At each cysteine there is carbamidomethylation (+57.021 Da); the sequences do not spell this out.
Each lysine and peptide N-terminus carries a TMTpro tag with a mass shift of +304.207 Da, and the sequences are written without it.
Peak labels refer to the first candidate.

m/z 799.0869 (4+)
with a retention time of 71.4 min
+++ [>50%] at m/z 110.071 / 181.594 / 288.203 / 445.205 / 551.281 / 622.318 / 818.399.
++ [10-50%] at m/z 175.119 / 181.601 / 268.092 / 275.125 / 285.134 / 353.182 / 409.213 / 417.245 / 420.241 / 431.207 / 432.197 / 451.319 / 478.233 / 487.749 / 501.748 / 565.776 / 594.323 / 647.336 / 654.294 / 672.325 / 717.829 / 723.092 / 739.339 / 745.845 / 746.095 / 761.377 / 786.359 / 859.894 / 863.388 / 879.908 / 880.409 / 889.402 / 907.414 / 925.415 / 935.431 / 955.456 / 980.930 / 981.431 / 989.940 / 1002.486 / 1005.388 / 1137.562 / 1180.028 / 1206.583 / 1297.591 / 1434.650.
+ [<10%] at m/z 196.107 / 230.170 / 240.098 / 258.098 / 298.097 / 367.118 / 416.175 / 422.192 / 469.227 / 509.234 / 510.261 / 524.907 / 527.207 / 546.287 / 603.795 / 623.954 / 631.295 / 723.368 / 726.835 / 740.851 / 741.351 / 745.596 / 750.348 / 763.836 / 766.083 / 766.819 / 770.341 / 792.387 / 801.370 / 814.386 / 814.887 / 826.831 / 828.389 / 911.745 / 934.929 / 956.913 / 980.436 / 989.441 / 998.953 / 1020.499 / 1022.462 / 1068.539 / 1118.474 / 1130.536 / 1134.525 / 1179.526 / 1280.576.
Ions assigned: 110.071 = Imm-H; 175.119 = y1; 275.125 = int HH; 285.134 = int FH; 288.203 = y2; 298.097 = int HC; 416.175 = int MFH; 417.245 = y3; 420.241 = b1; 422.192 = int FHH; 469.227 = y8-H2O++; 478.233 = y8++; 546.287 = y4; 551.281 = b2; 594.323 = a3; 622.318 = b3; 647.336 = y5; 717.829 = y12-H3PO4++; 723.368 = b4; 761.377 = y6; 766.819 = y12++; 786.359 = y13-H3PO4++; 792.387 = b5-H3PO4; 801.370 = y7-NH3; 818.399 = y7; 826.831 = y13-NH3++; 859.894 = y14-H3PO4++; 907.414 = b6-H3PO4; 925.415 = y15-H3PO4++; 955.456 = y8; 989.441 = y16-H3PO4++; 989.940 = y16-H3PO4++ 13C; 1005.388 = b6; 1020.499 = b7-H3PO4; 1068.539 = y9; 1118.474 = b7; 1137.562 = y10-H3PO4; 1297.591 = y11-H3PO4; 1434.650 = y12-H3PO4
Interpretation: DMATS(ph)DIQMFHHCS(ph)IHGNTEELR
Chance of being right: 90%
Runners-up: DMAT(ph)SDIQMFHHCS(ph)IHGNTEELR (5%)
PTMs: phosphorylation on S5 and phosphorylation on S14 | Formula: C120[13C]7H200N36[15N]2O48P2S3 | Monoisotopic mass: 3192.3190 Da | Precursor error: -0.2 ppm | Bond coverage: 16 of 22 | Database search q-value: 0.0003 | From protein: Alpha-sarcoglycan (Sgca, P82350) | Species: Mus musculus | Measured neutral mass: 3192.318 Da | Stretches of unproven order: S5-D6, Q8-H11, H12-S14

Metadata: This sample is of Mus musculus origin. The study asks which genetic factors drive protein phosphorylation across genetically diverse mice. Heart, kidney and liver from one male and one female mouse of each of 58 Collaborative Cross strains were profiled for proteins, phosphopeptides and transcripts. Phosphorylation QTL were mapped and mediation analysis identified kinases and other regulators. Each run is a TMT multiplex of many mice. Protein digestion was performed with trypsin. How were the ions fragmented? By HCD.